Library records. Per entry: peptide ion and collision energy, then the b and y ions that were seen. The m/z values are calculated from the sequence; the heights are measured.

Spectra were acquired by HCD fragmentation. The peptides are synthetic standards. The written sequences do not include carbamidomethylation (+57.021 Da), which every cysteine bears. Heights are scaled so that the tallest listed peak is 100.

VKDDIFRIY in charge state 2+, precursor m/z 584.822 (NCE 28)
[941.473 100.0] [y7]  [535.287 61.0] [y8 2+]  [598.335 17.0] [y4]  [826.446 17.0] [y6]  [228.171 15.0] [b2]  [711.419 13.0] [y5]  [494.285 10.0] [b8 2+]  [343.198 6.0] [b3]  [437.743 6.0] [b7 2+]  [182.081 5.0] [y1]
[458.225 5.0] [b4]  [451.266 4.0] [y3]  [571.309 4.0] [b5]  [1069.568 4.0] [y8]  [874.478 3.0] [b7]  [295.165 2.0] [y2]  [987.562 2.0] [b8]  [718.377 1.0] [b6]

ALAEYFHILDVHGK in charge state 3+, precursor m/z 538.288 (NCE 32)
[714.867 100.0] [y12 2+]  [185.128 35.0] [b2]  [781.457 24.0] [y7]  [459.761 23.0] [y8 2+]  [668.373 23.0] [y6]  [440.262 21.0] [y4]  [614.827 21.0] [y10 2+]  [918.516 19.0] [y8]  [204.134 17.0] [y2]  [679.349 17.0] [y11 2+]
[341.193 15.0] [y3]  [533.296 13.0] [y9 2+]  [555.289 9.0] [y5]  [1065.584 7.0] [y9]  [771.409 6.0] [y13 2+]  [256.166 4.0] [b3]  [147.113 2.0] [y1]  [1228.647 2.0] [y10]

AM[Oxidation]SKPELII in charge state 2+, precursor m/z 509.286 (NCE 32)
[773.386 100.0] [b7]  [132.102 39.0] [y1]  [245.186 18.0] [y2]  [660.302 18.0] [b6]  [886.470 16.0] [b8]  [387.197 14.0] [b7 2+]  [219.080 13.0] [b2]  [799.492 8.0] [y7]  [306.112 6.0] [b3]  [434.207 4.0] [b4]
[584.365 4.0] [y5]  [330.655 3.0] [b6 2+]

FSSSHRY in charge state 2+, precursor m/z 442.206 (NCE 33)
[736.337 100.0] [y6]  [649.305 96.0] [y5]  [562.273 38.0] [y4]  [182.081 25.0] [y1]  [475.241 23.0] [y3]  [368.672 21.0] [y6 2+]  [325.156 15.0] [y5 2+]  [235.108 12.0] [b2]  [338.182 12.0] [y2]  [281.640 8.0] [y4 2+]

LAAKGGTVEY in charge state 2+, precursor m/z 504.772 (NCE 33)
[182.081 100.0] [y1]  [698.420 27.0] [b8]  [599.351 21.0] [b7]  [824.415 20.0] [y8]  [185.128 19.0] [b2]  [827.462 14.0] [b9]  [895.452 13.0] [y9]  [311.124 5.0] [y2]  [498.303 5.0] [b6]  [753.378 5.0] [y7]
[256.166 3.0] [b3]  [384.261 3.0] [b4]  [441.282 3.0] [b5]

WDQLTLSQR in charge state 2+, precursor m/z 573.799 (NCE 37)
[604.341 100.0] [y5]  [717.425 55.0] [y6]  [960.511 48.0] [y8]  [845.484 46.0] [y7]  [390.210 45.0] [y3]  [503.294 40.0] [y4]  [175.119 29.0] [y1]  [302.114 24.0] [b2]  [430.172 15.0] [b3]  [303.178 11.0] [y2]